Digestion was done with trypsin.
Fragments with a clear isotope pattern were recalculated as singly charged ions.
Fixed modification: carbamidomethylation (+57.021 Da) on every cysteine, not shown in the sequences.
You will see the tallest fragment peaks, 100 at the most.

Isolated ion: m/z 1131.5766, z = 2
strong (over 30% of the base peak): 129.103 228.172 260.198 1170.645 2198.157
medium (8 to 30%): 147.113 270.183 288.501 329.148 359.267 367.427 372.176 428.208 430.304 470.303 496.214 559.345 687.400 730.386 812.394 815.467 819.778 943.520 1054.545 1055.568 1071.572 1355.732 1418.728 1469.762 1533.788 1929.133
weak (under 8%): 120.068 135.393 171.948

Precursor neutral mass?
Taking the proton mass 1.00728 off the m/z and then multiplying by 2 gives 2261.139 Da.

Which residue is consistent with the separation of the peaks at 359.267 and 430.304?
The separation is 71.037, consistent with alanine (A) at residue mass 71.037.

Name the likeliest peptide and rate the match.
VKIEEMNTM[Oxidation]VQQQQEAVIK
Probability correct: 0.95

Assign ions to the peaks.
147.113  y1
260.198  y2
359.267  y3
430.304  y4
559.345  y5
687.400  y6
815.467  y7
943.520  y8
1071.572  y9
1170.645  y10
1418.728  y12
228.172  b2
470.303  b4
730.386  b6
129.103  y1-H2O
1054.545  y9-NH3
329.148  internal QEA
372.176  internal IEE

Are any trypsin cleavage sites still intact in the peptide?
1 altogether: after K2.